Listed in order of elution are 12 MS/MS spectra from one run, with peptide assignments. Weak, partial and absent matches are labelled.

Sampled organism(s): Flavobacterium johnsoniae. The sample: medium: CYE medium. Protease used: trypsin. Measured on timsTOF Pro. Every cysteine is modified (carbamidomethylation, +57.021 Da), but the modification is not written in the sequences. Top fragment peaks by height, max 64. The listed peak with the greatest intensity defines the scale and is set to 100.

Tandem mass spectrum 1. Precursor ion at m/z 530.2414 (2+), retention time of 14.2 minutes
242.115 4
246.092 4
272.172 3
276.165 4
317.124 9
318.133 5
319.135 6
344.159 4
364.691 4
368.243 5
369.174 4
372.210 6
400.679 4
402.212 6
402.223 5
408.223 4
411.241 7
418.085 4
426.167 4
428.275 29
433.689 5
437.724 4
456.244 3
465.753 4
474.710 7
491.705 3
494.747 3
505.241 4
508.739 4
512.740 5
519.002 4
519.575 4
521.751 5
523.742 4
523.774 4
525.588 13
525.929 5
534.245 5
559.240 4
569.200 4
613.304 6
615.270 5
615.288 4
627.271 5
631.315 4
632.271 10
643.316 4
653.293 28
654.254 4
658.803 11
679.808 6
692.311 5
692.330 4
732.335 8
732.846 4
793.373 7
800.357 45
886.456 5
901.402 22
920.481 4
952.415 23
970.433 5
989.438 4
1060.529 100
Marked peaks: 653.293: y5, 800.357: y6 +F, 400.679: y6 2+, 901.402: y7 +T, 970.433: y8-H2O, 242.115: b3-H2O
Hits: {"ASTFDNNYK": "probable"}
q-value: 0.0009 | Protein's organism: Flavobacterium johnsoniae | Observed mass: 1058.468 Da

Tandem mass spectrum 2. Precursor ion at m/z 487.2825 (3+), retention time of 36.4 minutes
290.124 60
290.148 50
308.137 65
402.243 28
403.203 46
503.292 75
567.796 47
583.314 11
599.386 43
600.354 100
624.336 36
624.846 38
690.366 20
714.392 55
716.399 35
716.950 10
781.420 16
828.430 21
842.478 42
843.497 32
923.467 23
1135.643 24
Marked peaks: 402.243: y4, 503.292: y5 +T, 714.392: y7 +NP, 842.478: y8 +K, 567.796: y10 2+ +YE, 624.336: y11 2+ +I, 583.314: y6-NH3
Hits: {"VIIYEKNPTIGGR": "confident"}
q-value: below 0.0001 | Protein's organism: Flavobacterium johnsoniae | Observed mass: 1458.826 Da

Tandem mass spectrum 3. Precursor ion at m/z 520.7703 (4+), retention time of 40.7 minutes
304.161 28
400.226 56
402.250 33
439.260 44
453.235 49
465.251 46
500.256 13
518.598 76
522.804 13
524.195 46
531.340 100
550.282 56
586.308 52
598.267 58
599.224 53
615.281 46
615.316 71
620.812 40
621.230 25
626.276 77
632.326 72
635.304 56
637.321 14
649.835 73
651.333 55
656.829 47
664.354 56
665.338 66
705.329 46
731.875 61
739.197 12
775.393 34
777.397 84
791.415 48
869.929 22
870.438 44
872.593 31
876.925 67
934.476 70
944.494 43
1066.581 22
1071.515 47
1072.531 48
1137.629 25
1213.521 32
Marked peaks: 531.340: y4, 791.415: y6 +ME, 453.235: y7 2+ +N, 664.354: y11 2+, 777.397: y13 2+ +PE, 518.598: y13 3+, 869.929: y15 2+ +AN, 934.476: y16 2+ +E, 870.438: y15 2+ 13C
Hits: {"IVEANPEVVSHNMETVRR": "probable"}
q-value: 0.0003 | Protein's organism: Flavobacterium johnsoniae | Observed mass: 2079.052 Da

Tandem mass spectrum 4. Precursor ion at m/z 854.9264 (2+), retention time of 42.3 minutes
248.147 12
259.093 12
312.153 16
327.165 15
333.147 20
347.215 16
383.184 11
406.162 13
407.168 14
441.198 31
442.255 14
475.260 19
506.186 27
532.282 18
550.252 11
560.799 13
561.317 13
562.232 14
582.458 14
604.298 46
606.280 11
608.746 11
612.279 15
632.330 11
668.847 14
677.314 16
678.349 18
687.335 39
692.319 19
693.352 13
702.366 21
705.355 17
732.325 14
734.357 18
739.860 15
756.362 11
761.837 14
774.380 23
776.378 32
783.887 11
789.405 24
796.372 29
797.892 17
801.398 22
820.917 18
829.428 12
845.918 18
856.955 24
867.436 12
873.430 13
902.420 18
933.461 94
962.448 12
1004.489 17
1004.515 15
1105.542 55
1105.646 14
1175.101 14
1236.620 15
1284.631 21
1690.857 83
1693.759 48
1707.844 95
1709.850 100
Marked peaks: 702.366: y7, 789.405: y8 +S, 933.461: y10 +SG, 1004.489: y11 +A, 1105.542: y12 +T, 475.260: b4, 604.298: b5 +E, 705.355: b6 +T, 776.378: b7 +A, 442.255: y4-NH3, 796.372: y16-H2O 2+, 687.335: b6-H2O, 902.420: b9-H2O, 845.918: parent-H2O 2+
Hits: {"VVFEETASGSAGDQIAK": "probable"}
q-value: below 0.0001 | Protein's organism: Flavobacterium johnsoniae | Observed mass: 1707.838 Da

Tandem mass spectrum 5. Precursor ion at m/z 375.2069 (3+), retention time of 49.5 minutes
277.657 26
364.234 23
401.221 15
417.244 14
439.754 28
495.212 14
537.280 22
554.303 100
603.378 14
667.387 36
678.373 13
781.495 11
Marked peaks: 417.244: y3 +LER, 554.303: y4 +H, 277.657: y4 2+, 667.387: y5 +L, 537.280: y4-NH3, 364.234: ILH internal
Hits: {"VEDILHLER": "probable"}
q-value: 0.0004 | Protein's organism: Flavobacterium johnsoniae | Observed mass: 1122.599 Da

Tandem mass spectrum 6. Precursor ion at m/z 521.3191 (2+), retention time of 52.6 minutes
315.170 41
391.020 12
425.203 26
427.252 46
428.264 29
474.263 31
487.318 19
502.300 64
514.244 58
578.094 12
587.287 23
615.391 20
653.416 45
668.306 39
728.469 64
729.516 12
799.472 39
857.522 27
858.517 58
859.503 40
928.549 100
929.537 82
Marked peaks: 502.300: y4, 615.391: y5 +L, 728.469: y6 +L, 857.522: y7 +E, 928.549: y8 +A, 427.252: b4, 653.416: b6 +LL
Hits: {"IAELLLQNK": "confident"}
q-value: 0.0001 | Observed mass: 1040.624 Da

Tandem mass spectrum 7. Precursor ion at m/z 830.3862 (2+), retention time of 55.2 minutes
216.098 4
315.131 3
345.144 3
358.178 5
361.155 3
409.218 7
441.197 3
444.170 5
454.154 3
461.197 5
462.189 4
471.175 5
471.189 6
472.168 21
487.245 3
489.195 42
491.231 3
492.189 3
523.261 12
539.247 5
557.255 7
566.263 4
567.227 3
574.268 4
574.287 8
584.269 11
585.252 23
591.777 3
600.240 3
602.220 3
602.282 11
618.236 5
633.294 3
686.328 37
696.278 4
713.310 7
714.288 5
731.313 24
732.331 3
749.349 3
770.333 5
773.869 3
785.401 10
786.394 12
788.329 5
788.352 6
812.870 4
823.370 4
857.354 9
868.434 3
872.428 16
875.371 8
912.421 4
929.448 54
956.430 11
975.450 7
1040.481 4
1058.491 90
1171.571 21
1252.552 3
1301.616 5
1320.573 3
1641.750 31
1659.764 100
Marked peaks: 409.218: y3 +SFR, 523.261: y4 +N, 686.328: y5 +Y, 785.401: y6 +V, 872.428: y7 +S, 929.448: y8 +G, 1058.491: y9 +E, 1171.571: y10 +I, 489.195: b5, 602.282: b6 +I, 731.313: b7 +E, 788.352: b8 +G, 875.371: b9 +S, 912.421: y8-NH3, 1040.481: y9-H2O, 749.349: y13-H2O 2+, 471.189: b5-H2O, 472.168: b5-NH3, 584.269: b6-H2O, 585.252: b6-NH3, 713.310: b7-H2O, 714.288: b7-NH3, 770.333: b8-H2O, 857.354: b9-H2O, 956.430: b10-H2O, 1320.573: b13-H2O, 461.197: a5, 574.287: a6, 1659.764: parent, 216.098: TN internal, 345.144: TNE internal
Hits: {"SGTNEIEGSVYNSFR": "confident"}
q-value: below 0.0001 | Protein's organism: Flavobacterium johnsoniae | Observed mass: 1658.758 Da

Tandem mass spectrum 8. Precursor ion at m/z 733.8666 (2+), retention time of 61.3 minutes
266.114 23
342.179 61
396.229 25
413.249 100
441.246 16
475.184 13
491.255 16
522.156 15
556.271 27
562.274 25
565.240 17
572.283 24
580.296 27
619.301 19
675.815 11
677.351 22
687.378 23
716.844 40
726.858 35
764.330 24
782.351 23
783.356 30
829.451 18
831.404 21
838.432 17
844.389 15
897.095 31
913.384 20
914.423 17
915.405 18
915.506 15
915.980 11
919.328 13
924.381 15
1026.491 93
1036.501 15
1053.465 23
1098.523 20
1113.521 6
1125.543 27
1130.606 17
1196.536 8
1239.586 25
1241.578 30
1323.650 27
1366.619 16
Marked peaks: 619.301: y5, 782.351: y6 +Y, 913.384: y7 +M, 1026.491: y8 +L, 1125.543: y9 +V, 1239.586: y10 +N, 342.179: b3 +LNN, 441.246: b4 +V, 831.404: b7-NH3, 413.249: a4
Hits: {"LNNVLMYEVEDK": "confident"}
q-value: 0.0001 | Protein's organism: Flavobacterium johnsoniae | Observed mass: 1465.719 Da

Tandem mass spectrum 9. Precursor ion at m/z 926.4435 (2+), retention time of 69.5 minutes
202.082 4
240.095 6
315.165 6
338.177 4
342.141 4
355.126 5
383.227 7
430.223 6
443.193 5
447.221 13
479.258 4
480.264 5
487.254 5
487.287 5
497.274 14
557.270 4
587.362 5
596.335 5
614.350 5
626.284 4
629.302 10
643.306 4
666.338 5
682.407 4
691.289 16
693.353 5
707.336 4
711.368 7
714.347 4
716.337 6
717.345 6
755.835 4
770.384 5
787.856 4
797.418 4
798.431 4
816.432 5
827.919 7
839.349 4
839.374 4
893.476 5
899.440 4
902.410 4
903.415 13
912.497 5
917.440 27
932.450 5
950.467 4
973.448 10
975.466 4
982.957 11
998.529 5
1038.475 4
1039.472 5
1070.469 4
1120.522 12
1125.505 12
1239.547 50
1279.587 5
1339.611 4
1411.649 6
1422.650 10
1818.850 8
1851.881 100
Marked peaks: 338.177: y2 +YR, 629.302: y4 +QY, 716.337: y5 +S, 902.410: y6 +W, 973.448: y7 +A, 1120.522: y8 +F, 1422.650: y12, 430.223: b5, 487.254: b6 +G, 950.467: b11, 643.306: b8-H2O, 714.347: b9-H2O, 932.450: b11-H2O, 917.440: parent-H2O 2+
Hits: {"AGTLSGSSAFAWSQYYR": "confident"}
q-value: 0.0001 | Protein's organism: Flavobacterium johnsoniae | Observed mass: 1850.872 Da
Further peaks fit a co-eluting peptide: NSLSLVNSISFEDGNEK, charge 2, m/z 926.95; its peaks: 202.082: b2, 315.165: b3, 447.221: y4, 614.350: b6, 691.289: y6, 1038.475: y9, 1125.505: y10, 1239.547: y11

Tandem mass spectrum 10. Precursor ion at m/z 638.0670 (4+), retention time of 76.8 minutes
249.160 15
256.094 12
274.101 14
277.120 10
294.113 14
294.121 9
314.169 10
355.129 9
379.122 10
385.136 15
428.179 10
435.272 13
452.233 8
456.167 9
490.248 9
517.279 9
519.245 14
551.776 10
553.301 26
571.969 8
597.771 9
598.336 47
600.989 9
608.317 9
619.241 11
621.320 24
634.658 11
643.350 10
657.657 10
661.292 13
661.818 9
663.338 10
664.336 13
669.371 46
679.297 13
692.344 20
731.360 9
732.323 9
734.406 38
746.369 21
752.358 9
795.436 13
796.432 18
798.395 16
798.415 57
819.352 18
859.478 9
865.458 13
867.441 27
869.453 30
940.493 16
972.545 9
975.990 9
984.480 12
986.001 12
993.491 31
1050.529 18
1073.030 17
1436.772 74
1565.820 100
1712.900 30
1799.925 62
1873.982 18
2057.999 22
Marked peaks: 553.301: y4, 795.436: y6 +LE, 1436.772: y12, 1565.820: y13 +E, 1712.900: y14 +F, 1799.925: y15 +S, 993.491: y17 2+ +DA, 679.297: b6, 664.336: y5-H2O, 984.480: y17-H2O 2+, 661.292: b6-H2O, 732.323: b7-H2O, 819.352: b8-H2O, 249.160: a2, 256.094: SAD-H2O internal, 274.101: SAD internal
Hits: {"LYESADASFEGDLDKLLESYRK": "probable"}
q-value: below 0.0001 | Protein's organism: Flavobacterium johnsoniae | Observed mass: 2548.239 Da

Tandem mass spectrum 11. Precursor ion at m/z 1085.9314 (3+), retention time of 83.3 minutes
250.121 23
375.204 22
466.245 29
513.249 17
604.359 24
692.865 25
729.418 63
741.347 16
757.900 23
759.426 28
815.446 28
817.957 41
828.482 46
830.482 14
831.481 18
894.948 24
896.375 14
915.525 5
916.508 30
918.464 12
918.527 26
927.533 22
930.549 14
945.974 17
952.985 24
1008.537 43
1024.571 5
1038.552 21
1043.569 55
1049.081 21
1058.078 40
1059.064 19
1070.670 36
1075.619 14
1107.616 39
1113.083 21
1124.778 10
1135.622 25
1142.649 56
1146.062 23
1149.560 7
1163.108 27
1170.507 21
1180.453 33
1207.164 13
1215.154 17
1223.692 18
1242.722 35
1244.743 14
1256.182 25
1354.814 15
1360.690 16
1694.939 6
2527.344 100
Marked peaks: 729.418: y7, 828.482: y8 +V, 915.525: y9 +S, 1043.569: y11 +GA, 1142.649: y12 +V, 1354.814: y14 +IV, 1135.622: b21 2+, 2527.344: b24 +ASV, 1223.692: y13-H2O, 1049.081: b19-NH3 2+
Hits: {"VPMTTADQKQALVQIYNIVVGASVPVSLDAK": "possible"}
Observed mass: 3254.772 Da

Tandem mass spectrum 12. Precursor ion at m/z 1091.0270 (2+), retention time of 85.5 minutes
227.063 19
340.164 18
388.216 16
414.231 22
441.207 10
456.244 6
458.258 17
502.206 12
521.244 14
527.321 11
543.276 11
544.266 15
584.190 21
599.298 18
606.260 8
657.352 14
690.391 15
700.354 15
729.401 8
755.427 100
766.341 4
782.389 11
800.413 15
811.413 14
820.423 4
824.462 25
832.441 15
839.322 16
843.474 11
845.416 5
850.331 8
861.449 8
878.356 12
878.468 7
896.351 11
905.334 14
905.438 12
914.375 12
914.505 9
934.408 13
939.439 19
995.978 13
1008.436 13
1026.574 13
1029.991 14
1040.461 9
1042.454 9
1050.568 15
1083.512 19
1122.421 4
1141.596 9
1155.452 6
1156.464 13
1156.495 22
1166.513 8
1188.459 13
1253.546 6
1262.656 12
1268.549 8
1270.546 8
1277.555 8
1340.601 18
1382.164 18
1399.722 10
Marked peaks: 1040.461: y8, 1155.452: y9 +D, 1268.549: y10 +L, 414.231: b4, 527.321: b5 +L, 755.427: b7 +DL, 1026.574: b10 +SAL, 1141.596: b11 +D, 824.462: b8-H2O, 1399.722: b13-NH3, 456.244: NILD internal
Hits: {"SVNILDLSALDQFFNNEQN": "probable"}
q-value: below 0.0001 | Observed mass: 2180.039 Da